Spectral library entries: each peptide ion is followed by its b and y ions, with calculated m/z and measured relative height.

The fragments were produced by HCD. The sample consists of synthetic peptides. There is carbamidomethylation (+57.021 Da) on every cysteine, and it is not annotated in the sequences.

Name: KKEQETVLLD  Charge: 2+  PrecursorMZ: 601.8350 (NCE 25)
```text
535.32 <100> b_9++
478.77 <77> b_8++
956.54 <67> b_8
247.13 <56> y_2
843.46 <31> b_7
360.21 <12> y_3
422.23 <9> b_7++
643.34 <6> b_5
744.39 <6> b_6
134.04 <3> y_1
514.30 <3> b_4
257.20 <2> b_2
386.24 <2> b_3
560.33 <2> y_5
1069.63 <2> b_9
459.28 <1> y_4
1074.57 <1> y_9
```

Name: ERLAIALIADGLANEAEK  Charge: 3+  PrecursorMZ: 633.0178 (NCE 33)
```text
767.48 <100> b_7
654.39 <49> b_6
661.32 <40> y_6
831.42 <26> y_8
946.45 <25> y_9
1017.48 <24> y_10
880.56 <17> b_8
590.28 <16> y_5
384.24 <11> b_7++
583.36 <9> b_5
1123.65 <9> b_11
774.40 <8> y_7
327.70 <7> b_6++
347.19 <7> y_3
147.11 <6> y_1
276.16 <5> y_2
440.78 <5> b_8++
476.24 <5> y_4
470.27 <4> b_4
951.60 <3> b_9
1130.57 <3> y_11
1066.63 <2> b_10
476.30 <1> b_9++
562.33 <1> b_11++
```

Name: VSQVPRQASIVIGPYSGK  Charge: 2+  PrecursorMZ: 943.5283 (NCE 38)
```text
291.17 <100> y_3
608.30 <87> y_6
1165.67 <59> b_11
551.28 <49> y_5
1066.60 <45> b_10
1335.77 <42> b_13
1278.75 <38> b_12
204.13 <35> y_2
721.39 <28> y_7
147.11 <26> y_1
953.52 <23> b_9
315.17 <18> b_3
1472.82 <12> y_14
454.23 <10> y_4
820.46 <10> y_8
414.23 <8> b_4
477.26 <7> b_9++
866.48 <7> b_8
187.11 <6> b_2
667.39 <4> b_6
1020.57 <3> y_10
533.80 <2> b_10++
795.45 <2> b_7
```

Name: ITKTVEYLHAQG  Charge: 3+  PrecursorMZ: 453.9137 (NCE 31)
```text
412.19 <100> y_4
1017.50 <95> y_9
623.82 <71> y_11++
688.34 <65> y_6
215.14 <49> b_2
573.30 <49> y_10++
817.38 <46> y_7
525.28 <45> y_5
916.45 <38> y_8
509.25 <33> y_9++
204.10 <26> y_2
835.46 <23> b_7
444.28 <22> b_4
275.14 <19> y_3
578.82 <17> b_10++
948.54 <9> b_8
343.23 <8> b_3
```

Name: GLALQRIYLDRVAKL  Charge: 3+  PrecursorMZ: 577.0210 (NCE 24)
```text
779.98 <100> y_13++
744.46 <38> y_12++
799.48 <38> b_14++
171.11 <25> b_2
687.91 <25> y_11++
132.10 <12> y_1
242.15 <12> b_3
735.43 <12> b_13++
```

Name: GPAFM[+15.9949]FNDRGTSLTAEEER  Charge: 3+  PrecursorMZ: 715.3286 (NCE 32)
```text
812.88 <100> y_14++
959.93 <71> y_16++
155.08 <60> b_2
886.40 <57> y_15++
226.12 <50> b_3
739.35 <38> y_13++
624.81 <37> y_11++
175.12 <34> y_1
734.33 <33> y_6
995.45 <30> y_17++
304.16 <21> y_2
633.28 <21> y_5
682.33 <18> y_12++
847.42 <15> y_7
1092.52 <13> y_10
934.45 <12> y_8
985.43 <11> b_18++
562.25 <10> y_4
433.20 <9> y_3
```

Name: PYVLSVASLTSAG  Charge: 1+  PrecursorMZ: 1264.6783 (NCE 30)
```text
360.19 <100> b_3
261.12 <54> b_2
473.28 <49> b_4
560.31 <36> b_5
730.41 <17> b_7
659.38 <12> b_6
817.45 <11> b_8
930.53 <3> b_9
```

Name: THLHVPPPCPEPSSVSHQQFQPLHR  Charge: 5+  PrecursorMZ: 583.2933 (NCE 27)
```text
824.42 <100> y_14++
520.26 <61> b_9++
588.33 <37> b_5
549.95 <36> y_14+++
522.31 <30> y_4
391.72 <28> b_7++
343.19 <19> b_6++
625.32 <16> y_16+++
489.26 <11> b_4
775.89 <11> y_13++
633.31 <10> b_11++
732.38 <10> y_12++
440.25 <9> b_8++
937.47 <9> y_16++
743.36 <8> y_19+++
639.33 <5> y_10++
678.66 <5> y_17+++
711.01 <5> y_18+++
175.12 <4> y_1
261.66 <4> y_4++
685.38 <4> b_6
239.11 <3> b_2
294.67 <3> b_5++
312.18 <3> y_2
347.18 <3> b_9+++
797.44 <3> y_6
1039.51 <3> b_9
352.20 <2> b_3
422.54 <2> b_11+++
595.81 <2> y_9++
688.86 <2> y_11++
706.01 <2> b_19+++
775.71 <2> y_20+++
782.43 <2> b_7
925.50 <2> y_7
1053.56 <2> y_8
425.26 <1> y_3
527.28 <1> y_8++
568.79 <1> b_10++
888.94 <1> y_15++
```

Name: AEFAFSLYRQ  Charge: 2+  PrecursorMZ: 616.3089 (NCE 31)
```text
813.43 <100> y_6
666.36 <85> y_5
201.09 <69> b_2
884.46 <65> y_7
348.16 <56> b_3
1031.53 <42> y_8
466.24 <29> y_3
579.32 <23> y_4
419.19 <19> b_4
303.18 <10> y_2
147.08 <7> y_1
407.22 <4> y_6++
1085.54 <3> b_9
516.27 <2> y_8++
566.26 <2> b_5
```

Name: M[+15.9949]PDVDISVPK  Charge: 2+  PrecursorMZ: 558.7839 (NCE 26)
```text
244.17 <100> y_2
658.38 <21> y_6
872.47 <21> y_8
969.53 <19> y_9
485.27 <17> y_9++
430.27 <14> y_4
543.35 <14> y_5
245.10 <12> b_2
757.45 <10> y_7
873.40 <10> b_8
459.19 <9> b_4
343.23 <7> y_3
574.22 <7> b_5
687.30 <7> b_6
147.11 <5> y_1
360.12 <5> b_3
774.33 <5> b_7
```